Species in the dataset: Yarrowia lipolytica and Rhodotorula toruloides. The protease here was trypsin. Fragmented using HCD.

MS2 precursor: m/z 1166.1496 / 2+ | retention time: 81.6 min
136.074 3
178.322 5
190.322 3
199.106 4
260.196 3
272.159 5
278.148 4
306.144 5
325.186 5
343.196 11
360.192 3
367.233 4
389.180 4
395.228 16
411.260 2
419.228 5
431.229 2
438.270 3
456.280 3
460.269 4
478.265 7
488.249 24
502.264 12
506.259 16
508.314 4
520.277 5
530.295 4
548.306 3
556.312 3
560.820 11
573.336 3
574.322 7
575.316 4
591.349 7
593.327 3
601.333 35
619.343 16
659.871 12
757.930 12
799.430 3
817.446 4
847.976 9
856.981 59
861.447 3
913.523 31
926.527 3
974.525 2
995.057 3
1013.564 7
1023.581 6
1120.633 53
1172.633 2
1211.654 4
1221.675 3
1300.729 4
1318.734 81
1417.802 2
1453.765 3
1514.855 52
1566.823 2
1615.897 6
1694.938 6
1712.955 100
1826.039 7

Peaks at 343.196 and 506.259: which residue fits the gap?
For a gap of 163.063, the match is tyrosine (Y), with residue mass 163.063.

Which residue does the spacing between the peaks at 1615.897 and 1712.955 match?
Measured gap 97.058 versus residue mass 97.053: a match to proline (P).

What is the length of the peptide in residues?
Number of residues: 24.

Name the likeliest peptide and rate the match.
  TVAAYLPTPVPTPPPAGAAVAELK (near certain)

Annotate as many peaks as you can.
136.074 imm. Y, 199.106 int. PT, 260.196 y2, 272.159 b3, 306.144 int. AAY, 325.186 b4-H2O, 343.196 b4, 395.228 int. PTPV, 419.228 int. AAYL, 478.265 a5, 488.249 b5-H2O, 506.259 b5, 560.820 y12 2+, 591.349 a6, 593.327 int. PTPVPT, 601.333 b6-H2O, 619.343 b6, 659.871 y14 2+, 757.930 y16 2+, 799.430 b8-H2O, 817.446 b8, 847.976 y18-H2O 2+, 856.981 y18 2+, 913.523 y19 2+, 926.527 y10, 995.057 y20 2+, 1013.564 b10, 1023.581 y11, 1120.633 y12, 1211.654 b12, 1221.675 y13, 1300.729 y14-H2O, 1318.734 y14, 1417.802 y15, 1514.855 y16, 1615.897 y17, 1694.938 y18-H2O, 1712.955 y18, 1826.039 y19

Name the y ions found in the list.
y2, y10, y11, y12, y13, y14, y15, y16, y17, y18, y19 and y20.

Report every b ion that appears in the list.
b3, b4, b5, b6, b8, b10 and b12.

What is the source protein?
BY PROTMAP: gi|472583525|gb|EMS21158.1| galactose-proton symport [Rhodosporidium toruloides NP11] gi|647396887|emb|CDR39548.1| RHTO0S04e06304g1_1 [Rhodosporidium toruloides] (FGENESH: predicted gene_1.263, A0A0K3C6X8, Rhodotorula toruloides), residues 2 to 25 (not unique: other genes encoding it, 1).